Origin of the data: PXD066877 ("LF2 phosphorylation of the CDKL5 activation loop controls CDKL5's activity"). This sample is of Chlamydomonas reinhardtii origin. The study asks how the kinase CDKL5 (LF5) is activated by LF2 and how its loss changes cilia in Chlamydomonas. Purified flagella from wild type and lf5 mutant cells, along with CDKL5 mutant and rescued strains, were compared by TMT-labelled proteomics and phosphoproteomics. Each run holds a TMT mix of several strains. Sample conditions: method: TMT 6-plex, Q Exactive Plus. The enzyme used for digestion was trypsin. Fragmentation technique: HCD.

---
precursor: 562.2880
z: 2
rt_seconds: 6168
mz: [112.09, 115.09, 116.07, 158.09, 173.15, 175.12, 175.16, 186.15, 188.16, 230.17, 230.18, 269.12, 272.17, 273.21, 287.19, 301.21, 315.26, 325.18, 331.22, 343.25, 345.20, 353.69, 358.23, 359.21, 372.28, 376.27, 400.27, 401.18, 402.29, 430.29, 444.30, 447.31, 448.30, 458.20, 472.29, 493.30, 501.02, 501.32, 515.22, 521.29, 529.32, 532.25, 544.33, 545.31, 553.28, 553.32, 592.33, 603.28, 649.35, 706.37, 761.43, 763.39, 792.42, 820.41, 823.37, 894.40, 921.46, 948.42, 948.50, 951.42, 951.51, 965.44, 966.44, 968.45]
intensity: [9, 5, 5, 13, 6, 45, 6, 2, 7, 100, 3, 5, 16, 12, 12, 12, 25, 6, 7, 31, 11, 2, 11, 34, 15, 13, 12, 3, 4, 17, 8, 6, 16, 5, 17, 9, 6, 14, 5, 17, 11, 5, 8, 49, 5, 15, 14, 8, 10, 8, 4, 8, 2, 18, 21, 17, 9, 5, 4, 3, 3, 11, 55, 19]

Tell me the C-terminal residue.
Arginine (R).

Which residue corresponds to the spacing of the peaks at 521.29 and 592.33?
Peak-to-peak difference 71.04; matches alanine (A), residue mass 71.04.

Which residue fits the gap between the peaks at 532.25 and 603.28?
The interval measures 71.03 and matches alanine (A), residue mass 71.04.

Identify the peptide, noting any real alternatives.
* [+229.1629]-AGYAGGGGER (high)

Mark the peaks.
175.12 [y1]; 532.25 [y6]; 603.28 [y7]; 823.37 [y9]; 301.21 [b1]; 358.23 [b2]; 521.29 [b3]; 592.33 [b4]; 649.35 [b5]; 706.37 [b6]; 763.39 [b7]; 820.41 [b8]; 158.09 [y1-17]; 401.18 [y4-17]; 458.20 [y5-17]; 515.22 [y6-17]; 273.21 [a1]; 493.30 [a3]; 792.42 [a8]; 553.28 [parent-18(2+)]; 112.09 [Imm-R-17]; 230.17 [cleaved tag]

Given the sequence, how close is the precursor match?
That is an error of -0.6 ppm, since the calculated m/z is 562.2883.

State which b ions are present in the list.
b1, b2, b3, b4, b5, b6, b7 and b8.